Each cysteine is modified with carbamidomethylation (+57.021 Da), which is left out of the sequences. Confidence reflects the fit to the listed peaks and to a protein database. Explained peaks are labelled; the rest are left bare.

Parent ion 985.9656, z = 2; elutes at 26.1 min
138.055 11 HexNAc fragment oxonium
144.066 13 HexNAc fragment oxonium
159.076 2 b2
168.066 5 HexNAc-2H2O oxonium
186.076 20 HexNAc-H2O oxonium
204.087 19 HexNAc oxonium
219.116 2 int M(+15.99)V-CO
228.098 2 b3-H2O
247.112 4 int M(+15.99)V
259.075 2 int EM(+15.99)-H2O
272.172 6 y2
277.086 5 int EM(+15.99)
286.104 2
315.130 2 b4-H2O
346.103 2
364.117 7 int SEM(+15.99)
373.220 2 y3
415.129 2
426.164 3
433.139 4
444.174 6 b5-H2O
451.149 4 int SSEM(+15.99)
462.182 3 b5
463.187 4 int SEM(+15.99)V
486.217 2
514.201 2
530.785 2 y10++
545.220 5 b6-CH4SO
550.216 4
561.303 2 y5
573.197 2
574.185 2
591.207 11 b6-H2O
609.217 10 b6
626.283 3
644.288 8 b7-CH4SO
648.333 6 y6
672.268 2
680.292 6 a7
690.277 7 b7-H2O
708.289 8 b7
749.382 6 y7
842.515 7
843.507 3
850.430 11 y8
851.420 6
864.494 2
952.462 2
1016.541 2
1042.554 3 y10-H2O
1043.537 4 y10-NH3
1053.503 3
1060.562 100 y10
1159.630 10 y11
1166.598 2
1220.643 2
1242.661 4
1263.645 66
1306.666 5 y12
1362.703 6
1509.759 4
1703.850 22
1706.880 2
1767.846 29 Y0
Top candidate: SASSEM(+15.99)VPITTSSTTPR + O-linked sugar of composition HexNAc1 (+203.079 Da) (site open) [0.90]

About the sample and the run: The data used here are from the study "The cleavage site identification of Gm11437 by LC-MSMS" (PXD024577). The sample comes from Mus musculus. Experimental condition: strain: Sf9 cells; material: purified protein from culture medium (gel band); genotype: expression of mouse Gm11437-FLAG-His; extract: in-gel digestion. Proteolysis: trypsin. Spectra from Q Exactive.